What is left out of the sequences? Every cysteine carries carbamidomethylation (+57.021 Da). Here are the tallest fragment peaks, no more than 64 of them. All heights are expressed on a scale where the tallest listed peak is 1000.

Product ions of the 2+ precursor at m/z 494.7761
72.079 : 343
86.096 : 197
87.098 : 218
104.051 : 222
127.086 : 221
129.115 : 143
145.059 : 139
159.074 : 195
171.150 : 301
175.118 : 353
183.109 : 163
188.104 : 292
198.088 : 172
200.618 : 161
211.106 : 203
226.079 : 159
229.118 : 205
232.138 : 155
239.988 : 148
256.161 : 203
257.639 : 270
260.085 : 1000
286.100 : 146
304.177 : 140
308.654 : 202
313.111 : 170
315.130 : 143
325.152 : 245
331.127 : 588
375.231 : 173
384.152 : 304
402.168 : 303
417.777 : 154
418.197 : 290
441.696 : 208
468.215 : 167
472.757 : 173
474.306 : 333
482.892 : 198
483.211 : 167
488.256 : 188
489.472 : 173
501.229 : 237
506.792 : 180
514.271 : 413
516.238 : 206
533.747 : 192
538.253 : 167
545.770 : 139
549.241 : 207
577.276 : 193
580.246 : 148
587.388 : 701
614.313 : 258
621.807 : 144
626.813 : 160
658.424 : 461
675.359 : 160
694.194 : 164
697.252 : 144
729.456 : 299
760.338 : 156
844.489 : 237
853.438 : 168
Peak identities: 175.118 is y1+; 375.231 is y3+; 474.306 is y4+; 587.388 is y5+; 658.424 is y6+; 729.456 is y7+; 844.489 is y8+; 145.059 is b2+; 260.085 is b3+; 331.127 is b4+; 402.168 is b5+; 614.313 is b7+; 313.111 is b4-H2O+; 384.152 is b5-H2O+; 315.130 is internal GDAA; 72.079 is imm V; 86.096 is imm L/I
Potential peptides:
1) SGDAAIVTVR | 99%
PTMs: none
Elemental formula: C41H73N13O15
Matched intensity: 40%
Backbone bonds with an ion: 7 of 9
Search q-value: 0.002
Protein's organism: Haloferax mediterranei
Neutral mass: 987.538 Da
Order not fixed by the main ion series: S1-G2, T8-V9

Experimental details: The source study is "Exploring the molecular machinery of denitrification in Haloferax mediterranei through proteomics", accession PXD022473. The sample is from Haloferax mediterranei ATCC 33500. Sample conditions: strain: R-4 (ATCC 33500); material: membrane fraction (detergent micelles); genotype: wild type; treatment: anaerobic with 50 mM nitrate (denitrifying); time: 6 days anaerobic incubation; medium: 20% salt water with 0.5% yeast extract; extract: Triton X-100 solubilised membrane proteins; method: reversed-phase peptide LC, positive ESI QTOF, Auto MS/MS. Proteins were digested with trypsin. Method used for fragmentation: CID.